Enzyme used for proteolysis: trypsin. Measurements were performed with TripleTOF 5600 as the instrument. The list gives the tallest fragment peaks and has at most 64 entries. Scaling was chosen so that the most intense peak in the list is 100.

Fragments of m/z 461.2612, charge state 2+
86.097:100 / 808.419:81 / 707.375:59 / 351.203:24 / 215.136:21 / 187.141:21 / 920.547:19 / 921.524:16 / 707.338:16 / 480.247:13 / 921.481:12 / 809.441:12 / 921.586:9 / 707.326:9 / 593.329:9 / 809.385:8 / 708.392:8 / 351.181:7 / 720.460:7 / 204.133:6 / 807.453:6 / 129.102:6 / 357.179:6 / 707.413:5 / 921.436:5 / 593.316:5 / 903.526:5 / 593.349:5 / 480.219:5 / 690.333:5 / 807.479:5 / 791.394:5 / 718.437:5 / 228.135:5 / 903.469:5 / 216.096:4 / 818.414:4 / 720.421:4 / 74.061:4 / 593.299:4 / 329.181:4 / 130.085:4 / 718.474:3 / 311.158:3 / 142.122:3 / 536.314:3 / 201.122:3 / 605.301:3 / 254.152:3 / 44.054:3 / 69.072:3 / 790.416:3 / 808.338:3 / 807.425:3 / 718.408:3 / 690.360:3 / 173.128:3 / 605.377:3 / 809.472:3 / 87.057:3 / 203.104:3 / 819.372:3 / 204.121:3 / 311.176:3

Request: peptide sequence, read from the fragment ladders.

The precursor m/z of 461.2612 at charge 2+ translates to a neutral mass of 920.508 Da.

Stepping through the y ions from the C-terminus, beginning from water plus a proton (19.018):
y2 204.133: +185.115 = perhaps G + K (order unknown)
y3 351.203: +147.070 = F
y4 480.247: +129.044 = E
y5 593.329: +113.082 = L/I
y6 707.375: +114.046 = N
y7 808.419: +101.044 = T
From the end of the y ladder to the whole peptide (MH+): 113.10 = L/I

For the b series, read from the N-terminus and start from a proton (1.007):
b2 215.136: +214.129 = perhaps L/I + T (order unknown)
b3 329.181: +114.045 = N

Result: LTNLEF<gap 185.115>, incomplete where a mass is shown. Mass does not tell L from I, so L stands for either.

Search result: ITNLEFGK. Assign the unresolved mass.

Gap 185.115 -> GK (185.116)
The peptide's calculated mass is 920.497 Da.

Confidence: near certain
Interpreted peaks:
m/z 204.133: y2
m/z 351.203: y3
m/z 480.247: y4
m/z 593.329: y5
m/z 707.375: y6
m/z 808.419: y7
m/z 215.136: b2
m/z 329.181: b3
m/z 129.102: y1-18
m/z 130.085: y1-17
m/z 690.333: y6-17
m/z 790.416: y7-18
m/z 791.394: y7-17
m/z 311.176: b3-18
m/z 187.141: a2
m/z 216.096: int TN
m/z 228.135: int NL
m/z 357.179: int NLE
m/z 74.061: Imm-T
m/z 86.097: Imm-L/I
m/z 87.057: Imm-N